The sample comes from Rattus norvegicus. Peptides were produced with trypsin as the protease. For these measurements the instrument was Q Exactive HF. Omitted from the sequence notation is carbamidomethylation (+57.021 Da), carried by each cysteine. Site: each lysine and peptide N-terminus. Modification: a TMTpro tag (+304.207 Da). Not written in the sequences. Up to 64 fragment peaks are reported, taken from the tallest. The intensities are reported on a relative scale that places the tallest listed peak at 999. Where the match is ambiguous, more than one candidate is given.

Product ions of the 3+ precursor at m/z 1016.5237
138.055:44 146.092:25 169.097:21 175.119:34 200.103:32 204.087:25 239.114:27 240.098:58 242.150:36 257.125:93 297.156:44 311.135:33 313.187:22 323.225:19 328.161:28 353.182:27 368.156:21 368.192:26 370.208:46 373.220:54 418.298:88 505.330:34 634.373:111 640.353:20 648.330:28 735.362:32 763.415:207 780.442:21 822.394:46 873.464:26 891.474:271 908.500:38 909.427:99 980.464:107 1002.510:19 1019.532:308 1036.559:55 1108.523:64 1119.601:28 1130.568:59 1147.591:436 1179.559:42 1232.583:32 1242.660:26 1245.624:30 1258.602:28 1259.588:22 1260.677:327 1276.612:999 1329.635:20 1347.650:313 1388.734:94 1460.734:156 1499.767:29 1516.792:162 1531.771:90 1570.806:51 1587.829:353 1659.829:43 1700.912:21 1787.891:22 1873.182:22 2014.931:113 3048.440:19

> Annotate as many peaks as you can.
175.12 = y1 +R; 373.22 = y3 +PT; 648.33 = y6 +SST; 735.36 = y7 +S; 822.39 = y8 +S; 909.43 = y9 +S; 980.46 = y10 +A; 1108.52 = y11 +Q; 1179.56 = y12 +A; 1276.61 = y13 +P; 1347.65 = y14 +A; 1460.73 = y15 +L; 1531.77 = y16 +A; 1659.83 = y17 +Q; 1787.89 = y18 +Q; 418.30 = b1 +I; 505.33 = b2 +S; 634.37 = b3 +E; 763.42 = b4 +E; 891.47 = b5 +Q; 1019.53 = b6 +Q; 1147.59 = b7 +Q; 1260.68 = b8 +L; 1388.73 = b9 +Q; 1516.79 = b10 +Q; 1587.83 = b11 +A; 1700.91 = b12 +L; 1258.60 = y13-H2O; 1259.59 = y13-NH3; 1329.64 = y14-H2O; 873.46 = b5-H2O; 1002.51 = b6-NH3; 1130.57 = b7-NH3; 1242.66 = b8-H2O; 1499.77 = b10-NH3; 1570.81 = b11-NH3; 1119.60 = a7; 169.10 = internal-AP; 200.10 = internal-QA; 242.15 = internal-QL; 257.13 = internal-QQ; 297.16 = internal-PAQ; 313.19 = internal-QAL; 328.16 = internal-QQA; 368.19 = internal-APAQ; 370.21 = internal-QQL

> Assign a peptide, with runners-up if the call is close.
ISEEQQQLQQALAPAQASSSSSTPTR
Est. probability: 99%